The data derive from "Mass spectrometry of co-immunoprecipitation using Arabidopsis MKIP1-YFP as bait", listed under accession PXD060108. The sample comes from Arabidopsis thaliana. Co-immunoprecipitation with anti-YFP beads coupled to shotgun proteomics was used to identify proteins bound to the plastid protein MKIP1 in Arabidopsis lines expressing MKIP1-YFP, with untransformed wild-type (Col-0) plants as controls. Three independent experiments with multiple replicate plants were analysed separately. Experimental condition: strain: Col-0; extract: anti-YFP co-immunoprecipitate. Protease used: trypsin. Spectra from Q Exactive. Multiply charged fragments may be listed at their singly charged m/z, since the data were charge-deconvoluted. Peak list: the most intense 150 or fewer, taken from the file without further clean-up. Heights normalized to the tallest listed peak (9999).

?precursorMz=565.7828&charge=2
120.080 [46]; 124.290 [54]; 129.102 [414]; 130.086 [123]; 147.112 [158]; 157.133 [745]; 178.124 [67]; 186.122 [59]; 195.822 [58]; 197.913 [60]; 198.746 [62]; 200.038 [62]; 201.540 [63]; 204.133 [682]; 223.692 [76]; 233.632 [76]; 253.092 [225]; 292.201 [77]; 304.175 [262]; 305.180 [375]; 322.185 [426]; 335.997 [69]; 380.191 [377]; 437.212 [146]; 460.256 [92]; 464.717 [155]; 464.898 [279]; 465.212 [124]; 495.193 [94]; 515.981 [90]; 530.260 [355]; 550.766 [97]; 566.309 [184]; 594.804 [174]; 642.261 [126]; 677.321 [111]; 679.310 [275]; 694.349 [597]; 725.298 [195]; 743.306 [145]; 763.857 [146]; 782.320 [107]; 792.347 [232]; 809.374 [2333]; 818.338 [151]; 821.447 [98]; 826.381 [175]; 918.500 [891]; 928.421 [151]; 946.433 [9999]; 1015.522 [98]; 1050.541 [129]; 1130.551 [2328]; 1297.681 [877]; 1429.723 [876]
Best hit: AIHDQNFTGK
Confidence in the match: 0.99
Modified residues: none
Elemental formula: C49H75N15O16
Theoretical neutral mass: 1129.5516 Da
Mass error: -0.5 ppm
Intensity explained: 77%
Backbone bonds with an ion: 8 of 9
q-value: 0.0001
Neutral mass: 1129.551 Da
Order not fixed by the main ion series: Q5-N6
Peak assignments: y1 147.112, y2 204.133, y3 305.180, y6 694.349, y7 809.374, y8 946.433, y9^2 530.260, b3 322.185, b4 437.212, b6 679.310, b7 826.381, y1-H2O 129.102, y1-NH3 130.086, y2-H2O 186.122, y6-NH3 677.321, y7-NH3 792.347, y8-H2O 928.421, y8-H2O^2 464.717, b3-H2O 304.175, a2 157.133, p 1130.551, int(HD) 253.092, int(HDQN) 495.193, imm F 120.080